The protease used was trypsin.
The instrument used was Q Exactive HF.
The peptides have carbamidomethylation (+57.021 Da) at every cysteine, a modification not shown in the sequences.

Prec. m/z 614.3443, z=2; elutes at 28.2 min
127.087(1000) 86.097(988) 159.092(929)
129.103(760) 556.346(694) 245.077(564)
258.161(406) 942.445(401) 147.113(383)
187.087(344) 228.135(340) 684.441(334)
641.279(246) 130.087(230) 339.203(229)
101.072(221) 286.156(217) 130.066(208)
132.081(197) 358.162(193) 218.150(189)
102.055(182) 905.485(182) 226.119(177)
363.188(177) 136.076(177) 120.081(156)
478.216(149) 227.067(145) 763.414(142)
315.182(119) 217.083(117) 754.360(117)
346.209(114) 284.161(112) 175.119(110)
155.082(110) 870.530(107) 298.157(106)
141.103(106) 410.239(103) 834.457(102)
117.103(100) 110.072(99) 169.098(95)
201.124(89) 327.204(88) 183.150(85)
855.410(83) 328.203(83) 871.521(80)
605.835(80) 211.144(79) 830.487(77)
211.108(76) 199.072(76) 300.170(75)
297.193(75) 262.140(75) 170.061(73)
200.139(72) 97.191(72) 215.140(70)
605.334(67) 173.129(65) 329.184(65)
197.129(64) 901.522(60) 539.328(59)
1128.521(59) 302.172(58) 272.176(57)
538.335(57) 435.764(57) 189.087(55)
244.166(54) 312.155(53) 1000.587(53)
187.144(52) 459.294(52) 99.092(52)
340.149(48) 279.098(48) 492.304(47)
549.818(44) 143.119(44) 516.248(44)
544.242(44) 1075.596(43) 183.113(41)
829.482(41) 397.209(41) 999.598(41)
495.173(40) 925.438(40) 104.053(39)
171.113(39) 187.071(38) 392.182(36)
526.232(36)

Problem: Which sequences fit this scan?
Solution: EDLWKPLQAK (almost certain)

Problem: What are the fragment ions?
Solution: 86.097 is immonium L/I | 159.092 is immonium W | 129.103 is y1-H2O | 556.346 is y5 | 245.077 is b2 | 147.113 is y1 | 684.441 is y6 | 130.087 is y1-NH3 | 339.203 is internal PLQ | 101.072 is immonium Q | 358.162 is b3 | 218.150 is y2 | 102.055 is a1 | 227.067 is b2-H2O | 217.083 is a2 | 346.209 is y3 | 410.239 is internal PLQA | 201.124 is y2-NH3 | 605.835 is p-H2O^2 iso1 | 200.139 is y2-H2O | 605.334 is p-H2O^2 | 329.184 is y3-NH3 | 435.764 is y7^2 | 459.294 is y4 | 340.149 is b3-H2O | 492.304 is y8^2 | 549.818 is y9^2 | 516.248 is a4 | 544.242 is b4 | 526.232 is b4-H2O

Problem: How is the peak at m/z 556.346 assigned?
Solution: m/z 556.346 is y5: the last 5 residues (PLQAK), charge 1+.

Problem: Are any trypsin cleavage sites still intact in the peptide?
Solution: Zero.

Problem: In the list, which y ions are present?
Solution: y1, y2, y3, y4, y5, y6, y7, y8 and y9.

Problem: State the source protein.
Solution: Chemosensory protein (OS-D2, Q9U0T4, Locusta migratoria), residues 94 to 103; it is shared, with other genes numbering 1.